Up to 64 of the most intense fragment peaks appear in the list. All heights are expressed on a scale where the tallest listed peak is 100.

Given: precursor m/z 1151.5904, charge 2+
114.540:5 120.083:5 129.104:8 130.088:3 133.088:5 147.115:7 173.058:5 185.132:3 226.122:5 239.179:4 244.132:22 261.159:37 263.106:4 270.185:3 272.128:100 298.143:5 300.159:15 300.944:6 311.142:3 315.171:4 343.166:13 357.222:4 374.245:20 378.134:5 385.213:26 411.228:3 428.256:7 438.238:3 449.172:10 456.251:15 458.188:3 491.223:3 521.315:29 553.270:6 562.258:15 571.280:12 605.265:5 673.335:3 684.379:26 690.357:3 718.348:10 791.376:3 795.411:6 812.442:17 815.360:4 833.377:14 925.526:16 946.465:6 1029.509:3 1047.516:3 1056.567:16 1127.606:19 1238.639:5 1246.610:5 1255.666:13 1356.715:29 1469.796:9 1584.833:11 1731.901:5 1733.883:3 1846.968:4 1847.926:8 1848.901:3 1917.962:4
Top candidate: DGVIADFDITQAMLQYFINK
Estimated probability: 99%
Chemical formula: C105H160N24O32S | Monoisotopic mass: 2301.1351 Da | Error: +13.5 ppm | Share of listed intensity explained: 85% | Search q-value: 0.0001 | Protein: Cell shape-determining protein MreB (mbl, A0A1D2JY36) | Location: 66-85 | Organism: Brochothrix thermosphacta | Observed mass: 2301.166 Da
What each peak is:
114.540 5 ?
120.083 5 imm F
129.104 8 y1-H2O
130.088 3 y1-NH3
133.088 5 ?
147.115 7 y1
173.058 5 b2
185.132 3 internal IA
226.122 5 ?
239.179 4 ?
244.132 22 a3
261.159 37 y2
263.106 4 internal DF
270.185 3 internal GVI
272.128 100 b3
298.143 5 ?
300.159 15 internal IAD
300.944 6 ?
311.142 3 internal YF
315.171 4 ?
343.166 13 ?
357.222 4 ?
374.245 20 y3
378.134 5 internal DFD
385.213 26 b4
411.228 3 ?
428.256 7 a5
438.238 3 b5-H2O
449.172 10 internal ADFD
456.251 15 b5
458.188 3 ?
491.223 3 internal DFDI
521.315 29 y4
553.270 6 b6-H2O
562.258 15 ?
571.280 12 b6
605.265 5 ?
673.335 3 ?
684.379 26 y5
690.357 3 a7
718.348 10 b7
791.376 3 ?
795.411 6 y6-NH3
812.442 17 y6
815.360 4 b8-H2O
833.377 14 b8
925.526 16 y7
946.465 6 b9
1029.509 3 b10-H2O
1047.516 3 b10
1056.567 16 y8
1127.606 19 y9
1238.639 5 y10-NH3
1246.610 5 b12
1255.666 13 y10
1356.715 29 y11
1469.796 9 y12
1584.833 11 y13
1731.901 5 y14
1733.883 3 ?
1846.968 4 ?
1847.926 8 ?
1848.901 3 ?
1917.962 4 y16

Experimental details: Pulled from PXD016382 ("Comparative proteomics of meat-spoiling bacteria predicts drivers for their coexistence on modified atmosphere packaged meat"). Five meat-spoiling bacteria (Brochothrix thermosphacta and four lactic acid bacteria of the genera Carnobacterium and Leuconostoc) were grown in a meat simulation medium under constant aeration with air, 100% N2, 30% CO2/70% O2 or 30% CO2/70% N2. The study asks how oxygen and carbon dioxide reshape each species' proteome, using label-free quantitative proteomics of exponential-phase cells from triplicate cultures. Experimental condition: material: bacterial cells; medium: meat simulation medium; time: exponential growth phase. The digest was prepared with trypsin. MS2 spectra: HCD, acquired on Q Exactive HF-X.